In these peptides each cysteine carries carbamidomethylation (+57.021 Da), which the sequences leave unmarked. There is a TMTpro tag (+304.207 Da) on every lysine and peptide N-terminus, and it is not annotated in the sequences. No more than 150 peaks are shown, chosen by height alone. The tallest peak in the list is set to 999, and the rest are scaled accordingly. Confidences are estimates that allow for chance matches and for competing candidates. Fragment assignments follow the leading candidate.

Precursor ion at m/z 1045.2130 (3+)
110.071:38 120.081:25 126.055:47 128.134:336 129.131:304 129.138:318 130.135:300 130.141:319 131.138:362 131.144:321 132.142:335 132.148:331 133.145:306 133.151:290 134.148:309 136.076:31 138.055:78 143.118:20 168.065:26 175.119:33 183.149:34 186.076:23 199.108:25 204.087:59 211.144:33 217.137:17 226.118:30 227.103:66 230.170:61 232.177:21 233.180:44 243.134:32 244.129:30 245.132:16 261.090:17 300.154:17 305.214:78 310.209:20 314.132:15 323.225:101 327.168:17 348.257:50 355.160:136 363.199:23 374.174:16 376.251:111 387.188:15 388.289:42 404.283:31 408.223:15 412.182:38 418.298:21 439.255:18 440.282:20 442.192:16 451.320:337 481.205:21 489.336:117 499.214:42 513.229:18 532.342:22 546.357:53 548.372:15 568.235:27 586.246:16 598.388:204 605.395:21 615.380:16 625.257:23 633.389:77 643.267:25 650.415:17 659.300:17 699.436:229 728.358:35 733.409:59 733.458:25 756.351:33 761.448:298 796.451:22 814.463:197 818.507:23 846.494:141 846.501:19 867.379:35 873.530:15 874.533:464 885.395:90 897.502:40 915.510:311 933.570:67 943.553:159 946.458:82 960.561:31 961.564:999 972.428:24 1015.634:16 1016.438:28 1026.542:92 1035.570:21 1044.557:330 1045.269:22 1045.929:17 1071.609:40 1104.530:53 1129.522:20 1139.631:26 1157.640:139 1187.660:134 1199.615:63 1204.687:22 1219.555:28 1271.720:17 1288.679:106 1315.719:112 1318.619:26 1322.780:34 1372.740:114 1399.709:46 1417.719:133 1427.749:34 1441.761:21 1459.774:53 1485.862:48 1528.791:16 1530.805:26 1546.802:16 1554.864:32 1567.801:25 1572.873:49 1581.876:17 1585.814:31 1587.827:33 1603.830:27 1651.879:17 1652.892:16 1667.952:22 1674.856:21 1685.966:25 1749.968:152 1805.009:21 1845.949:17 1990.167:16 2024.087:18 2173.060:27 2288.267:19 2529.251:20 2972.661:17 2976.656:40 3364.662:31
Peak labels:
451.320	y1+
598.388	y2+
699.436	y3+
814.463	y4+
915.510	y5+
1157.640	y7+
1288.679	y8+
1417.719	y9+
1530.805	y10+
1587.827	y11+
1674.856	y12+
2173.060	y17+
376.251	b1+
489.336	b2+
546.357	b3+
633.389	b4+
761.448	b5+
874.533	b6+
961.564	b7+
1187.660	b9+
1315.719	b10+
1372.740	b11+
1459.774	b12+
1546.802	b13+
1603.830	b14+
1845.949	b16+
796.451	y4-H2O+
897.502	y5-H2O+
1026.542	y6-H2O+
1139.631	y7-H2O+
1399.709	y9-H2O+
615.380	b4-H2O+
943.553	b7-H2O+
1441.761	b12-H2O+
1528.791	b13-H2O+
1585.814	b14-H2O+
348.257	a1+
605.395	a4+
733.458	a5+
933.570	a7+
199.108	internal-PE-CO
217.137	internal-ML-CO
227.103	internal-PE
243.134	internal-IE
245.132	internal-ML
261.090	internal-EM
300.154	internal-GIE
314.132	internal-SPE
355.160	internal-PEQ
374.174	internal-IEM
387.188	internal-SGIE
412.182	internal-PEQG
442.192	internal-SPEQ
499.214	internal-PEQGS
586.246	internal-PEQGSS
120.081	imm(F)
305.214	cleaved tag
128.134	reporter
129.131	reporter
129.138	reporter
130.135	reporter
130.141	reporter
131.138	reporter
131.144	reporter
132.142	reporter
132.148	reporter
133.145	reporter
133.151	reporter
134.148	reporter
Leading candidate: AIGSQLSPEQGSSGIEMLETDTFK, 0.99
Modified residues: only the fixed ones | Precursor mass error: +0.8 ppm | Backbone bonds with an ion: 21 of 23 | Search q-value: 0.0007 | Specificity: one end was not made by the enzyme | Order not shown by the fragments: P8-E9, L18-E19

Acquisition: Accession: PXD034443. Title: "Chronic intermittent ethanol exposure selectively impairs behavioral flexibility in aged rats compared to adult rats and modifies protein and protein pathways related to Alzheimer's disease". The sample under study is from Rattus norvegicus. Sample conditions: material: hippocampus; time: aged (70 weeks old at start); tmt mix: ethanol gavage and water gavage rats; fraction: 21. Digested with trypsin. The mass spectrometer used for acquisition was Q Exactive HF.